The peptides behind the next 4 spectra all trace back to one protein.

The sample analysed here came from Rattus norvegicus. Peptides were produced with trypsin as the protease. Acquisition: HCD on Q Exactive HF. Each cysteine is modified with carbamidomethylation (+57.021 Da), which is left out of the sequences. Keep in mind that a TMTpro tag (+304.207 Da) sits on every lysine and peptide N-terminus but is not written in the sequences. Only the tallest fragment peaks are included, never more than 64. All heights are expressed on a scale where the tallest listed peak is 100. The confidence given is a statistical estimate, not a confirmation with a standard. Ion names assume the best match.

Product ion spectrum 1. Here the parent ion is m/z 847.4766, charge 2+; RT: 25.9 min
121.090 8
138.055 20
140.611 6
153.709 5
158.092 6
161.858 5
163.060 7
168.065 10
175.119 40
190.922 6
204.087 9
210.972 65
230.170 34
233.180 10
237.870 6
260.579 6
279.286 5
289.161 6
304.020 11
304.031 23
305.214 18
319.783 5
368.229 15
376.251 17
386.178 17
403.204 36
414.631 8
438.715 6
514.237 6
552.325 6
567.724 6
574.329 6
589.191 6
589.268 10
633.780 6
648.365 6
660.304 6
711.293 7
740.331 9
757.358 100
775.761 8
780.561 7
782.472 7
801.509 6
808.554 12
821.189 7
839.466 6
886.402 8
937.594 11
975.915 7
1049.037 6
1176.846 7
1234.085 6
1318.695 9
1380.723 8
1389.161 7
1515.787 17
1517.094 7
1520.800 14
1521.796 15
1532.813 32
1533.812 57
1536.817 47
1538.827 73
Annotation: 175.119: y1 +R | 289.161: y3 +GG | 403.204: y4 +N | 589.268: y6 +GE | 660.304: y7 +A | 757.358: y8 +P | 886.402: y9 +E | 1318.695: y10 +K | 376.251: b1 +A | 808.554: b2 +K | 937.594: b3 +E | 158.092: y1-NH3 | 386.178: y4-NH3 | 514.237: y5-H2O | 740.331: y8-NH3 | 780.561: a2 | 305.214: tag ion
Sequence: AKEPAGENGGR
Confidence in the match: 99%
Next best: none found

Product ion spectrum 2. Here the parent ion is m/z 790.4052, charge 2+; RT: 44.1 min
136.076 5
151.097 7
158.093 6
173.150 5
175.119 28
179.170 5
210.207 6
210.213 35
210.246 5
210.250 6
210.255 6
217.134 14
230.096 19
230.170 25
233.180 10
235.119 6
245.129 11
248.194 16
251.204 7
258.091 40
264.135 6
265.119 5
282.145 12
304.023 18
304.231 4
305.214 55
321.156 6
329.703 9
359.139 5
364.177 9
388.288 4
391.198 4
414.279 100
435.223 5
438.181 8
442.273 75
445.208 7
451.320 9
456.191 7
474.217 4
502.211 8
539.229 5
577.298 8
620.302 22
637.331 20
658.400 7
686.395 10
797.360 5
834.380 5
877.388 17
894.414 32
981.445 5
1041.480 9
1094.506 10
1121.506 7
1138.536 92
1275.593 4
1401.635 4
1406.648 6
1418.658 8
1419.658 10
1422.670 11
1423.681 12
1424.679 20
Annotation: 175.119: y1 +R | 637.331: y5 | 797.360: y6 +C | 894.414: y7 +P | 1041.480: y8 +F | 1138.536: y9 +P | 442.273: b1 +H | 686.395: b3 +PF | 158.093: y1-NH3 | 321.156: y2-NH3 | 620.302: y5-NH3 | 877.388: y7-NH3 | 1121.506: y9-NH3 | 414.279: a1 | 658.400: a3 | 217.134: internal PF-CO | 230.096: internal PC-CO | 245.129: internal PF | 258.091: internal PC | 265.119: internal TY | 359.139: internal CPT | 456.191: internal PCPT | 502.211: internal PFPC | 136.076: imm. Y | 305.214: tag ion
Sequence: HPFPCPTTYR
Confidence in the match: 99%
Next best: none found

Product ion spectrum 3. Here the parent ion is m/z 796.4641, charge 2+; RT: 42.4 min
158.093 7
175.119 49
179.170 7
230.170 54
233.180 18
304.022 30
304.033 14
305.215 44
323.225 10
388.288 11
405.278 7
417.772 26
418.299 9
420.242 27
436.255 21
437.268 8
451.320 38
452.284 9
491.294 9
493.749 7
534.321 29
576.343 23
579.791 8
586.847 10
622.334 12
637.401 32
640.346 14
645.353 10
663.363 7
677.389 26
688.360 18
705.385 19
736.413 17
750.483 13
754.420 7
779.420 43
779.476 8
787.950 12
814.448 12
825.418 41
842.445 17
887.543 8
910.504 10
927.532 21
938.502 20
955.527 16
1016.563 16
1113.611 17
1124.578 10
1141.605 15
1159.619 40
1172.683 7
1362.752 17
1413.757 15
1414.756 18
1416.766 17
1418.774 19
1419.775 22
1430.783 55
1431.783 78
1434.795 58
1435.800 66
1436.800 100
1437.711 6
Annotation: 451.320: y1 +K | 637.401: y2 +W | 750.483: y3 +L | 887.543: y4 +H | 1172.683: y6 +RE | 586.847: y6^2+ | 420.242: b1 +D | 576.343: b2 +R | 705.385: b3 +E | 842.445: b4 +H | 955.527: b5 +L | 1141.605: b6 +W | 688.360: b3-NH3 | 825.418: b4-NH3 | 938.502: b5-NH3 | 1124.578: b6-NH3 | 677.389: a3 | 814.448: a4 | 927.532: a5 | 1113.611: a6 | 787.950: precursor-NH3^2+ | 305.215: tag ion
Sequence: DREHLWK
Confidence in the match: 99%
Next best: none found

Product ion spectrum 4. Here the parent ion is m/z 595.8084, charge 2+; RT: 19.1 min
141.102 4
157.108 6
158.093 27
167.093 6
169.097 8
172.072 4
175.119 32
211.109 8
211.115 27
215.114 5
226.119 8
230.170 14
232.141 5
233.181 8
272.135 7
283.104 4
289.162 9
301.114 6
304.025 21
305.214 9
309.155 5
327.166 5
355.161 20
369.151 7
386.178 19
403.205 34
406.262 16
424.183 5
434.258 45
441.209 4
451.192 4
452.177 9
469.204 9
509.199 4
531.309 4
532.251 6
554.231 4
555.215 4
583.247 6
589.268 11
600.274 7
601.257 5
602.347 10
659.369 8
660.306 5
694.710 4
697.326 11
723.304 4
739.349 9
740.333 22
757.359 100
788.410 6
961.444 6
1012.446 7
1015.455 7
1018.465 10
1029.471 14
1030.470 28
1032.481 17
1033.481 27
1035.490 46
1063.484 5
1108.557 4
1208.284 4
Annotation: 175.119: y1 +R | 232.141: y2 +G | 289.162: y3 +G | 403.205: y4 +N | 532.251: y5 +E | 589.268: y6 +G | 660.306: y7 +A | 757.359: y8 +P | 434.258: b1 +E | 531.309: b2 +P | 602.347: b3 +A | 659.369: b4 +G | 788.410: b5 +E | 157.108: y1-H2O | 158.093: y1-NH3 | 215.114: y2-NH3 | 272.135: y3-NH3 | 386.178: y4-NH3 | 739.349: y8-H2O | 740.333: y8-NH3 | 406.262: a1 | 141.102: internal PA-CO | 169.097: internal PA | 172.072: internal NG | 226.119: internal PAG | 283.104: internal GEN-H2O | 301.114: internal GEN | 355.161: internal PAGE | 469.204: internal PAGEN | 305.214: tag ion
Sequence: EPAGENGGR
Confidence in the match: 99%
Next best: none found

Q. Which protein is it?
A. NADPH--cytochrome P450 reductase (Por, P00388).

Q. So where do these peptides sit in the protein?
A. HPFPCPTTYR (359-368), AKEPAGENGGR (496-506), EPAGENGGR (498-506), DREHLWK (612-618).

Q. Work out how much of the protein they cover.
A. Sequence coverage is 4% (28 of 678 residues).